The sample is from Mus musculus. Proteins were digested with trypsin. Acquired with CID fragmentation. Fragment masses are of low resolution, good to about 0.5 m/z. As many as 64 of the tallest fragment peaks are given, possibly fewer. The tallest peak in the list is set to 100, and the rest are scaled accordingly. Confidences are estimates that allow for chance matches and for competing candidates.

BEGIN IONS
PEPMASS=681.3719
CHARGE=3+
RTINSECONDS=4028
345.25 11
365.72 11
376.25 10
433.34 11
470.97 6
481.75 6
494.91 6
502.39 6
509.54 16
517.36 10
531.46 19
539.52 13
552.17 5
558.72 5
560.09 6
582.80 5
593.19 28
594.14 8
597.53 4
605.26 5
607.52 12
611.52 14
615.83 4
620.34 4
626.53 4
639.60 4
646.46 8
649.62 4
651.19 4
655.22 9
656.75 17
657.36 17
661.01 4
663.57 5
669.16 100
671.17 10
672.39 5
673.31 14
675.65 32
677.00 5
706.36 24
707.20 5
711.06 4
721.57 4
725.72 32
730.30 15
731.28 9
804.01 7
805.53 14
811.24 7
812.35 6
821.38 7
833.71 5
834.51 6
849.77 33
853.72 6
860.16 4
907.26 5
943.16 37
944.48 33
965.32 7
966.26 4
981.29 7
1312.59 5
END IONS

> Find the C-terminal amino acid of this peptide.
Lysine (K).

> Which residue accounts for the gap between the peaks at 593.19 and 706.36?
Gap 113.17: leucine or isoleucine (L/I), residue mass 113.08.

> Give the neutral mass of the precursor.
With 1.00728 as the proton mass, (m/z − 1.00728) × 3 = 2041.094 Da.

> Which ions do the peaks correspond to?
y1 at 376.25, y2 at 433.34, y3 at 593.19, y4 at 706.36, y5 at 821.38, y9^2+ at 671.17, y10^2+ at 849.77, b1 at 345.25, b4^2+ at 481.75, b5^2+ at 531.46, b6^2+ at 611.52, b7^2+ at 669.16, b8^2+ at 725.72, b9^2+ at 805.53, b4-18 at 944.48, prec-18^3+ at 675.65, y3 M+1 at 594.14, y4 M+1 at 707.20

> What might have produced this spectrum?
[+229.1629]-DK[+229.1629]PYVC[+57.0215]DIC[+57.0215]GK[+229.1629]
Probability: 0.99

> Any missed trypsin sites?
None present.

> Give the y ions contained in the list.
y1, y2, y3, y4, y5, y9 and y10.

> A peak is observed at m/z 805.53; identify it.
m/z 805.53 is identified as b9^2+, representing the first 9 residues (DKPYVCDIC), charge 2+.